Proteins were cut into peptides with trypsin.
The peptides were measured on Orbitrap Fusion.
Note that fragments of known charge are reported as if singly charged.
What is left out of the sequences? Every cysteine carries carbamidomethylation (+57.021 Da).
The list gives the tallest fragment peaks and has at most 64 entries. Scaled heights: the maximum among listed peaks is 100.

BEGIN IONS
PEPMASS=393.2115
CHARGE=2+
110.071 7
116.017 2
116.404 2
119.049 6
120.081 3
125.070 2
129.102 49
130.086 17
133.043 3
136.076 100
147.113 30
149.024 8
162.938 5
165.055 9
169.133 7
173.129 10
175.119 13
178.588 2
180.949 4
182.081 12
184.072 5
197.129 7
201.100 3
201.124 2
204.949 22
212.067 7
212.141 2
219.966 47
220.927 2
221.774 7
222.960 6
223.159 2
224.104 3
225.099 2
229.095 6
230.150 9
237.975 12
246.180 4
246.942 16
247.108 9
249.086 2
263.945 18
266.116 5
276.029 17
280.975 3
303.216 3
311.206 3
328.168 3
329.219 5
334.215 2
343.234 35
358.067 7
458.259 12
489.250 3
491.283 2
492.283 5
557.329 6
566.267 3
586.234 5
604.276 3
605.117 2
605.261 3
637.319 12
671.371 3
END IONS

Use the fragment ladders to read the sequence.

Neutral mass 784.408 Da (precursor m/z 393.2115, 2+).

y ions, from the C-terminus, starting at water plus a proton (19.018):
y1 147.113: +128.095 = K
y2 246.180: +99.067 = V
y3 343.234: +97.054 = P
y4 458.259: +115.025 = D
y5 557.329: +99.070 = V
y6 671.371: +114.042 = N
What remains between the final y ion and the whole peptide (MH+)? 114.04 = N

Matched peptide: NNVDPVK. Calculated mass: 784.408 Da.

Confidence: 99%
Marked peaks: 129.102 = y1-H2O+; 130.086 = y1-NH3+; 147.113 = y1+; 201.100 = a2+; 212.067 = b2-NH3+; 229.095 = b2+; 246.180 = y2+; 343.234 = y3+; 458.259 = y4+; 557.329 = y5+; 671.371 = y6+